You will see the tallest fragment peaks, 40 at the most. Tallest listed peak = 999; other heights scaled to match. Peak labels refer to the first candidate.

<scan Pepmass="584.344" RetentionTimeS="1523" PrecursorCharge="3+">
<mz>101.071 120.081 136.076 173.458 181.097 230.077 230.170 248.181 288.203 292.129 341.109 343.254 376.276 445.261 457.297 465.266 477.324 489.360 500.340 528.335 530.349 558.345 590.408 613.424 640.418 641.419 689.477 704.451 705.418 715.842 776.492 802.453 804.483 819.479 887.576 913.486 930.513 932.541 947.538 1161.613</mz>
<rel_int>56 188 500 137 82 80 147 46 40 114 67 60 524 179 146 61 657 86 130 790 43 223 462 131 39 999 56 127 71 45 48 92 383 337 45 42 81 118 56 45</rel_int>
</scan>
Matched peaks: 641.419 is b4, 528.335 is b3, 477.324 is y2, 376.276 is y1, 136.076 is imm. Y, 590.408 is y3, 804.483 is b5, 819.479 is y5, 230.170 is tag ion, 457.297 is b2, 613.424 is a4, 500.340 is a3, 704.451 is y4, 932.541 is b6, 292.129 is int. YQ, 802.453 is y5-NH3, 930.513 is y6-NH3, 230.077 is int. N[+0.9840]N, 465.266 is y6-H2O++, 343.254 is b1, 101.071 is imm. Q, 947.538 is y6, 776.492 is a5, 1161.613 is b8
Possible sequences:
1. [+229.1629]-LNAIYQN[+0.9840]NLTK[+229.1629] (80%)
2. [+229.1629]-LNAIYQNN[+0.9840]LTK[+229.1629] (15%)
From protein: Glutathione reductase, mitochondrial (GSR, P00390) | Position in protein: 154-164 | Taxon: Homo sapiens

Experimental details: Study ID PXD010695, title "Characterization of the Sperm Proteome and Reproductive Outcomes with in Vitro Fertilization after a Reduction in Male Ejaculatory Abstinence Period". The biological material was derived from Homo sapiens. The digestion used trypsin. The fragmentation method was HCD, and the measurements were made on Orbitrap Fusion.